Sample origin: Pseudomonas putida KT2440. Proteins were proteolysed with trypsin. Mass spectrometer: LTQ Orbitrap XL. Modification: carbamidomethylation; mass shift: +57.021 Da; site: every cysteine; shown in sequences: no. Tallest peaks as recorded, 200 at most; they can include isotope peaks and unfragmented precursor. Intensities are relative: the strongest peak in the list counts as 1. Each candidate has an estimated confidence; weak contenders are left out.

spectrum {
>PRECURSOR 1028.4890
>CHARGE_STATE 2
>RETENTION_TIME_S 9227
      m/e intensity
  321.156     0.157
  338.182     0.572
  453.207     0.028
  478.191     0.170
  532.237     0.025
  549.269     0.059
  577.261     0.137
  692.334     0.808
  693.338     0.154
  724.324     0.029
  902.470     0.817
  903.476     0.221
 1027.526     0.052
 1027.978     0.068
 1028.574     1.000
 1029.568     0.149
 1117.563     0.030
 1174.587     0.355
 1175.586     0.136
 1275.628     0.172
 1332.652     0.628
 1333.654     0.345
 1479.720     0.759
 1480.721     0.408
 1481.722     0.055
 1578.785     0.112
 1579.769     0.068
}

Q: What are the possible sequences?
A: AGGYEVFGTGSQPLPAADYR
Match confidence: firm
Lower-ranked matches: -

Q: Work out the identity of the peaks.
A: 902.47 = y8, 692.33 = y6, 1479.72 = y14, 1332.65 = y13, 338.18 = y2, 1480.72 = y14 M+1, 1174.59 = y11, 1333.65 = y13 M+1, 903.48 = y8 M+1, 1275.63 = y12, 478.19 = b5, 321.16 = y2-NH3, 693.34 = y6 M+1, 577.26 = b6, 1175.59 = y11 M+1, 1578.79 = y15, 549.27 = a6, 1481.72 = y14 M+2, 1117.56 = y10, 724.32 = b7, 453.21 = y3

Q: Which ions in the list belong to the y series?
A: y2, y3, y6, y8, y10, y11, y12, y13, y14 and y15.

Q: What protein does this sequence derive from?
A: Oxidoreductase Rmd (rmd, Q88LX7), residues 27 to 46.